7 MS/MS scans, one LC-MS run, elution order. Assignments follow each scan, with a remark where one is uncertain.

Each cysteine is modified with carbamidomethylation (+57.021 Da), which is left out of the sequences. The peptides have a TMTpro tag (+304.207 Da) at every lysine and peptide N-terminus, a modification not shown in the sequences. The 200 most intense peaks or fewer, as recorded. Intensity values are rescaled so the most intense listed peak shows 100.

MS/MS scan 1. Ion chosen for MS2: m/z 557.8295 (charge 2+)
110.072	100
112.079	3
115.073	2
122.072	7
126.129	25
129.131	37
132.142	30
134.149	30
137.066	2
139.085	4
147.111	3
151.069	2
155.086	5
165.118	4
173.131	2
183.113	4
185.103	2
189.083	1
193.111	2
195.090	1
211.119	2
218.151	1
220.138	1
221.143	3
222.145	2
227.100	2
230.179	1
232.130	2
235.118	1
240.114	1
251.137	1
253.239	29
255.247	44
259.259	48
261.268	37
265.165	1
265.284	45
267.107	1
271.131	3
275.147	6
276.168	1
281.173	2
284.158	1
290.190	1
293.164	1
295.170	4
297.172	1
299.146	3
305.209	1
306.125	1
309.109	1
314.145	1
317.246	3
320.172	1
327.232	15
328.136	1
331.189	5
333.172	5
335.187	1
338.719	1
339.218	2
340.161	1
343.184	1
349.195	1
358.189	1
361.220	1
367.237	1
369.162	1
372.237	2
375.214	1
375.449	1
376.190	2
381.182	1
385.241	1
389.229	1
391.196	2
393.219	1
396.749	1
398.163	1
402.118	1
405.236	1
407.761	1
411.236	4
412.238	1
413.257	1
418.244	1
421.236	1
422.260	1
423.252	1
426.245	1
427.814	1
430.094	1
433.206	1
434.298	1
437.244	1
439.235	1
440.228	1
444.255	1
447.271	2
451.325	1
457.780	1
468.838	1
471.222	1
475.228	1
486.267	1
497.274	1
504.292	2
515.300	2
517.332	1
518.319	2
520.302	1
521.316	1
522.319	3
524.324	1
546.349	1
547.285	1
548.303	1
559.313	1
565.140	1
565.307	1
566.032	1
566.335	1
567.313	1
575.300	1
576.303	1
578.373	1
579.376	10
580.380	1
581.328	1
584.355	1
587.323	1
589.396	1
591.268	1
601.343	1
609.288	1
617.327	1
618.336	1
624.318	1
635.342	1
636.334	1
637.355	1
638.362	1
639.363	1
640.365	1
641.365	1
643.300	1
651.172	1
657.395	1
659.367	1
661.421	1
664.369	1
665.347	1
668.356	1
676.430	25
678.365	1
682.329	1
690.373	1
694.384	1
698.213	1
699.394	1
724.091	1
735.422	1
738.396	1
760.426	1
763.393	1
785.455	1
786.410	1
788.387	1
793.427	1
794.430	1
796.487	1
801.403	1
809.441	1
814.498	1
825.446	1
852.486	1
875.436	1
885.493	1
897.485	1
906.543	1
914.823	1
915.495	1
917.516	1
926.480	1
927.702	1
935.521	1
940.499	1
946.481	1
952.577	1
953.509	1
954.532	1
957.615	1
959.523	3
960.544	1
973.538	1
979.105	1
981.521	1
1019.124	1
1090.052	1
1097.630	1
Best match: unassigned

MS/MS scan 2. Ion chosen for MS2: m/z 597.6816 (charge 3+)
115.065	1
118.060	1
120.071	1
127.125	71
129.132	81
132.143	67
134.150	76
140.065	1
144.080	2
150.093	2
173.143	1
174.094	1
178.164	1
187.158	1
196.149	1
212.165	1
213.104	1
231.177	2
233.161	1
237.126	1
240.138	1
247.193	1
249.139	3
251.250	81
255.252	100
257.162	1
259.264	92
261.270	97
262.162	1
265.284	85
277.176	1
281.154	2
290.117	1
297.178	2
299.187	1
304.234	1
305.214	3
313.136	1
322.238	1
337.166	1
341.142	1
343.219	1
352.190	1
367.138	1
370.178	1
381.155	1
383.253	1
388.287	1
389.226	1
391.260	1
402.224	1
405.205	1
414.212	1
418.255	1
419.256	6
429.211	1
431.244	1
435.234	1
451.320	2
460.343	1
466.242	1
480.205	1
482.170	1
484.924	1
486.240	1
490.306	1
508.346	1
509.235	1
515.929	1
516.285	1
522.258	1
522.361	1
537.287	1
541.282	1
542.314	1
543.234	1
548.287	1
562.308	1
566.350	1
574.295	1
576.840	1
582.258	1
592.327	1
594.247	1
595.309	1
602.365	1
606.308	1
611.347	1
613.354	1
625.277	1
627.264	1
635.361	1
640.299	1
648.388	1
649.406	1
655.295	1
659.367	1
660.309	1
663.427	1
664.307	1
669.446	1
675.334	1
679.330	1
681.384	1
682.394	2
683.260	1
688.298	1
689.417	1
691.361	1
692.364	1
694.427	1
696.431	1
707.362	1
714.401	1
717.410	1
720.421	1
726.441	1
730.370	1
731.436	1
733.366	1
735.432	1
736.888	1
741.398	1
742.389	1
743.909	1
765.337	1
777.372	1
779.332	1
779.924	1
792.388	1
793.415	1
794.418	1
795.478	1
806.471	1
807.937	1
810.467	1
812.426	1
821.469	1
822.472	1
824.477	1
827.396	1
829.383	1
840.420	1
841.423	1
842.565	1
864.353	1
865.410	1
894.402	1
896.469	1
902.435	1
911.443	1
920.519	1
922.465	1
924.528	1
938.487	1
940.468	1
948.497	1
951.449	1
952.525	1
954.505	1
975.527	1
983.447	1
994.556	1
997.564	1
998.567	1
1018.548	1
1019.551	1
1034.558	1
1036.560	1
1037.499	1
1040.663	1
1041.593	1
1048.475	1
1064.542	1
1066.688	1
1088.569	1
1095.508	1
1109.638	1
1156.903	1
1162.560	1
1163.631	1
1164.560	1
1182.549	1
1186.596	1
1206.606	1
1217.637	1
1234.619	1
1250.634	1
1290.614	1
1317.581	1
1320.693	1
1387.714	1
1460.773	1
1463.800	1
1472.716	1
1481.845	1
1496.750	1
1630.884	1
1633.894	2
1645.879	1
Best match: NKEEACK - moderate
Fragment matches: 129.132 [reporter ion] | 134.150 [reporter ion] | 127.125 [reporter ion] | 132.143 [reporter ion] | 419.256 [b1] | 305.214 [tag ion] | 451.320 [y1] | 682.394 [y3] | 611.347 [y2] | 391.260 [a1] | 793.415 [y4-H2O] | 794.418 [y4-H2O isotope] | 940.468 [y5] | 1109.638 [b4] | 922.465 [y5-H2O]

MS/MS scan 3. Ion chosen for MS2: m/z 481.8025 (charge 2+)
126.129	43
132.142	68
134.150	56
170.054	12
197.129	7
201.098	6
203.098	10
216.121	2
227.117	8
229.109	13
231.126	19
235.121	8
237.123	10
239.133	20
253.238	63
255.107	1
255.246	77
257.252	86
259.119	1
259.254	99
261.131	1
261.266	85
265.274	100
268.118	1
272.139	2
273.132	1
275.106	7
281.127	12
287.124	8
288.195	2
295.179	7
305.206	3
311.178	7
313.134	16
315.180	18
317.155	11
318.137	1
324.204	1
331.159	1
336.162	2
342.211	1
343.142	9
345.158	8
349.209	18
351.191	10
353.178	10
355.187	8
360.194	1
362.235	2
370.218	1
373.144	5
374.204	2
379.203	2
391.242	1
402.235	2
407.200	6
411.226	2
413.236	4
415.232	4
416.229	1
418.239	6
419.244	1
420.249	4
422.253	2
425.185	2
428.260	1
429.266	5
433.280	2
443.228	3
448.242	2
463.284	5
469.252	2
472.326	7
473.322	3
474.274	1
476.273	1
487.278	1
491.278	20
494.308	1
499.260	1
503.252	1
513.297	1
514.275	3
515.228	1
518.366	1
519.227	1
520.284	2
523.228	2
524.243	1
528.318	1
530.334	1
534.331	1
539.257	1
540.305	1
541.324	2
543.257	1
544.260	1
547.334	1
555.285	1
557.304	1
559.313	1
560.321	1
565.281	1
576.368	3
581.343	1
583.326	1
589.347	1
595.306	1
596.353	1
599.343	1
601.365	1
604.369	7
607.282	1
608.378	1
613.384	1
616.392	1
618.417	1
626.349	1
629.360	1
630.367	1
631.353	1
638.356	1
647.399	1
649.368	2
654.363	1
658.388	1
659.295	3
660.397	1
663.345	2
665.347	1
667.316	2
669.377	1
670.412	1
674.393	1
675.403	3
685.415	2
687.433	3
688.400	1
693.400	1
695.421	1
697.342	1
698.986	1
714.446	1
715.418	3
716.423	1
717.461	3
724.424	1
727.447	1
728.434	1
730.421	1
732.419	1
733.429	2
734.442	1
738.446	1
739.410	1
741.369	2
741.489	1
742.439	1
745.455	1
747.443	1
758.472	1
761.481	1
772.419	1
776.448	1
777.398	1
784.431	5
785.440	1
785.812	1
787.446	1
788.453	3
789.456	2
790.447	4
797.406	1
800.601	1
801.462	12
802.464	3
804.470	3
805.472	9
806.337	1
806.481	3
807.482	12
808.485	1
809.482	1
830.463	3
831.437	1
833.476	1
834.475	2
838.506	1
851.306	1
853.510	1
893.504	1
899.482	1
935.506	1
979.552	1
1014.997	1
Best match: none found

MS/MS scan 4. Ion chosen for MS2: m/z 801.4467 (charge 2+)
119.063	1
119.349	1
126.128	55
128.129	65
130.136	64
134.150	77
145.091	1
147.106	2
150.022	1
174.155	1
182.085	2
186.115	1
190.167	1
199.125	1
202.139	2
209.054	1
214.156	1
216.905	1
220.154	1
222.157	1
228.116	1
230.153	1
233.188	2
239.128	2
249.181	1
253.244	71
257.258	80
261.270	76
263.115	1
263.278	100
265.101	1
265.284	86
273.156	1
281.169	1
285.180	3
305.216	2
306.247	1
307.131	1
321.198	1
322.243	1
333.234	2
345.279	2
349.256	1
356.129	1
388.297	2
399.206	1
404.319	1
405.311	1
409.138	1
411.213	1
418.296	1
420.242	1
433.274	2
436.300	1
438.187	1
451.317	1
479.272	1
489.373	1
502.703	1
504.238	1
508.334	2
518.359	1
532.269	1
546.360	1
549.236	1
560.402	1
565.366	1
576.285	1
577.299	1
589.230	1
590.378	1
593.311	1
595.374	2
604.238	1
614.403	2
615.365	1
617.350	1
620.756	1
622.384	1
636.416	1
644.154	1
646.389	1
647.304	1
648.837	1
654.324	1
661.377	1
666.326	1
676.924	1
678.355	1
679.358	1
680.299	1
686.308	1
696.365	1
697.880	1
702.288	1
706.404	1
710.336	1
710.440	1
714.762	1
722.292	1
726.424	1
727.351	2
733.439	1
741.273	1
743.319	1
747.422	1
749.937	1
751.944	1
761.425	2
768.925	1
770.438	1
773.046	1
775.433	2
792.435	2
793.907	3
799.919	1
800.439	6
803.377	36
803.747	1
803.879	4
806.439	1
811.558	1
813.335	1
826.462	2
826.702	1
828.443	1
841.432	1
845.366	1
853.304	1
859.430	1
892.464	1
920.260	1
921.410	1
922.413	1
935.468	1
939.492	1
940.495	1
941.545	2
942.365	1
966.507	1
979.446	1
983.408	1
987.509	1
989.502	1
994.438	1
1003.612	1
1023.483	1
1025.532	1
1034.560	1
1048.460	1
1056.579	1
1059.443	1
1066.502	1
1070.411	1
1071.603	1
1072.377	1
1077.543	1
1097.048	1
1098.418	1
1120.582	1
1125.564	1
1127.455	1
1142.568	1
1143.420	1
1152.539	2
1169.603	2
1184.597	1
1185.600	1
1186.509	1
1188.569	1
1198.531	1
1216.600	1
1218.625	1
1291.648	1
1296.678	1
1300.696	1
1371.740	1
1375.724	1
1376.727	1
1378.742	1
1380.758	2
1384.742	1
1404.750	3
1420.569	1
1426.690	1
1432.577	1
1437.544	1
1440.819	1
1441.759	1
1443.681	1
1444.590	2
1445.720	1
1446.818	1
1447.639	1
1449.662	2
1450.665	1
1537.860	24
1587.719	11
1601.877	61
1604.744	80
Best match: not identified

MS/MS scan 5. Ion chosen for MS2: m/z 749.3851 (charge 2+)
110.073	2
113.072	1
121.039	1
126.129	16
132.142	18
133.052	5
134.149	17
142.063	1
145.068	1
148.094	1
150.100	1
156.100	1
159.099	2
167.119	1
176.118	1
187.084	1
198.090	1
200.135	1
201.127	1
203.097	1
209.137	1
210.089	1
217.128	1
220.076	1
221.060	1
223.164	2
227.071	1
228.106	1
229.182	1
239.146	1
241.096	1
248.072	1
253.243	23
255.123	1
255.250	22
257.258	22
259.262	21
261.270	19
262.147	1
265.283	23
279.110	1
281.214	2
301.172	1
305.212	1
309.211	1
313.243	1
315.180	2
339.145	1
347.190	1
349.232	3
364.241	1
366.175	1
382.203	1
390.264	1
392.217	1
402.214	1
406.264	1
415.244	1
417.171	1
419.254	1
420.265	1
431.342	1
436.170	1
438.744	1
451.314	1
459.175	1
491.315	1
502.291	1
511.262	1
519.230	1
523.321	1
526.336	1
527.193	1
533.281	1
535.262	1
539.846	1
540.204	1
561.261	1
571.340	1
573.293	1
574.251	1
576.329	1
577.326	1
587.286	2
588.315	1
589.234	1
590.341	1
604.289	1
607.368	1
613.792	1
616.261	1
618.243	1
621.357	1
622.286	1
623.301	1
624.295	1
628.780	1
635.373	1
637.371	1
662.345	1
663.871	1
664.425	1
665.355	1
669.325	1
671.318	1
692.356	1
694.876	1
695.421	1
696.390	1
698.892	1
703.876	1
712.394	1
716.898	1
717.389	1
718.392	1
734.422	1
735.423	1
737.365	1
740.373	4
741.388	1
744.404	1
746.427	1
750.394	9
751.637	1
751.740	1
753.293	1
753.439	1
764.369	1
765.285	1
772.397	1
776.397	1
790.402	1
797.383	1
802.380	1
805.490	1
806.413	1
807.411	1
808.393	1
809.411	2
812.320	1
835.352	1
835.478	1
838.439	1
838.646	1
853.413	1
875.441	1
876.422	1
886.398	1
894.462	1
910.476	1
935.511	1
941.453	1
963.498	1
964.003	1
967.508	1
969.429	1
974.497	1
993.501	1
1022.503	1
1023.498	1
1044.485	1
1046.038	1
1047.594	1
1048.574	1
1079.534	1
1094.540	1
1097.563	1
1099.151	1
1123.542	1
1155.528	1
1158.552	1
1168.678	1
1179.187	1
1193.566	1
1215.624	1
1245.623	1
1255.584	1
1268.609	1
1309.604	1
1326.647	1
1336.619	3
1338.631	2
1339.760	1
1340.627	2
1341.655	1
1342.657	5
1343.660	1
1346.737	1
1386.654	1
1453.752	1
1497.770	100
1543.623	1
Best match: NGESALSCLSR - low
Fragment matches: 1497.770 [prec] | 132.142 [reporter ion] | 134.149 [reporter ion] | 126.129 [reporter ion] | 740.373 [prec-H2O^2+] | 604.289 [y5-H2O] | 622.286 [y5] | 963.498 [b7] | 692.356 [b4] | 305.212 [tag ion] | 1079.534 [y10] | 935.511 [a7] | 262.147 [y2] | 875.441 [y8-H2O] | 419.254 [b1] | 535.262 [y4] | 806.413 [y7] | 1123.542 [b8] | 1022.503 [y9] | 807.411 [y7 isotope] | 876.422 [y8-NH3]

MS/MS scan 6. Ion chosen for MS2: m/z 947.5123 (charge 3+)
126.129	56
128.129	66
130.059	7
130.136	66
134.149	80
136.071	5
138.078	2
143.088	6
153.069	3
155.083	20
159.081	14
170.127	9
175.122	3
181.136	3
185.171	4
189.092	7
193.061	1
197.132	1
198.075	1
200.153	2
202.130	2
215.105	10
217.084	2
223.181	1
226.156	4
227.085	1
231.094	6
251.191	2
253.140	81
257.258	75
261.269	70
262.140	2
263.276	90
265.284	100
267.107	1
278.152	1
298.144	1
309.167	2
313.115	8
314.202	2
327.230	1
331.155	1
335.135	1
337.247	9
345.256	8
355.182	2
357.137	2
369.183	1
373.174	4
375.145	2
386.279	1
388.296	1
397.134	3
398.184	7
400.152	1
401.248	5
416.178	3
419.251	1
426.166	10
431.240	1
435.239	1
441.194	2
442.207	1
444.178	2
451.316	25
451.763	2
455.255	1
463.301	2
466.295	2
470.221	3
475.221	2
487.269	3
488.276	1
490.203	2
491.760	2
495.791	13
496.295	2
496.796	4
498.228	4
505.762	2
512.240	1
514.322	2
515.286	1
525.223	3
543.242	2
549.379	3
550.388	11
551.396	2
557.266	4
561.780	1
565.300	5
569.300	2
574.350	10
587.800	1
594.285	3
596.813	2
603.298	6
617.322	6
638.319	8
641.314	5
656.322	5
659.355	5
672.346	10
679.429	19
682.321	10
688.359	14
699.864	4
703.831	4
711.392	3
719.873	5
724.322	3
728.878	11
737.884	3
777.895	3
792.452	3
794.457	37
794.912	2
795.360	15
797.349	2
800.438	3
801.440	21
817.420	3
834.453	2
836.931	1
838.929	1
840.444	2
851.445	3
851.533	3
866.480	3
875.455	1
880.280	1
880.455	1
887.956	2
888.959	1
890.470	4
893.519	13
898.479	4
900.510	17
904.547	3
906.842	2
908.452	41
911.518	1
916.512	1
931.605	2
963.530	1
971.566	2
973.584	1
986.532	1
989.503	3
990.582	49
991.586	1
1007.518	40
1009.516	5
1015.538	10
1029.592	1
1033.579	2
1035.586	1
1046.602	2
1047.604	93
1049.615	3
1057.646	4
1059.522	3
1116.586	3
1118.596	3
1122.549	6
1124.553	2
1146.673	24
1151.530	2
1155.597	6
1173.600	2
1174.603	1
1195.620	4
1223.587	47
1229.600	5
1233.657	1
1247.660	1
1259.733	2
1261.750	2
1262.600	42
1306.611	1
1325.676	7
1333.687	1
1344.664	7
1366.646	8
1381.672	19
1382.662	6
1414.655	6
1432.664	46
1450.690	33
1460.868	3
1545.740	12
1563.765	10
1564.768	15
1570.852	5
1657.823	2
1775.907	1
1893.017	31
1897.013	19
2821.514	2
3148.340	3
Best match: none found

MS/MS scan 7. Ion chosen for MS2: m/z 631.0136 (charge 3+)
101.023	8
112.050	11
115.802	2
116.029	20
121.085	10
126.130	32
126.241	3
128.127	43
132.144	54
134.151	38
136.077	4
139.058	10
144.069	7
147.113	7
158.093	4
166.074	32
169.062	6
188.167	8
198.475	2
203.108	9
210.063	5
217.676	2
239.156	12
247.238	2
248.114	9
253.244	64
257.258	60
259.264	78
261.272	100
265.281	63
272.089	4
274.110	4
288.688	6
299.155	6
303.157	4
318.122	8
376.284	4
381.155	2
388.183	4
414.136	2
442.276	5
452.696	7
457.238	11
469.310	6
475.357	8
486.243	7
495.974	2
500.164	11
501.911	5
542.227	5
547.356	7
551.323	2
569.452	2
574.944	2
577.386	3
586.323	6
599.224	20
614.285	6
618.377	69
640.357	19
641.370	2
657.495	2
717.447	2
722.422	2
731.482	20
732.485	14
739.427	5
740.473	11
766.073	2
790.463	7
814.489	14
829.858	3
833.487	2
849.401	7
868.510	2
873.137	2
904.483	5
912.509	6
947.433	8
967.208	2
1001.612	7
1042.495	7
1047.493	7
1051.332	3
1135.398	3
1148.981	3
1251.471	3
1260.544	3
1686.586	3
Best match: none found

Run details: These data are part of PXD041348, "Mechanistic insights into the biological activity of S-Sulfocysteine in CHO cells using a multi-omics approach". The sample originates from Cricetulus griseus. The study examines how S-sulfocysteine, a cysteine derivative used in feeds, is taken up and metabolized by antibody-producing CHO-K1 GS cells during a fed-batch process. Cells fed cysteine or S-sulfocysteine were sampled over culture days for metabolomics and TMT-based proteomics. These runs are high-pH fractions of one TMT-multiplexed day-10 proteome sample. Experimental condition: run type: fraction series; strain: CHO-K1 GS; material: cells; extract: tryptic peptides, high pH reversed-phase fraction; fraction: fraction 2. Cleaved with trypsin. Instrument of acquisition: timsTOF Pro.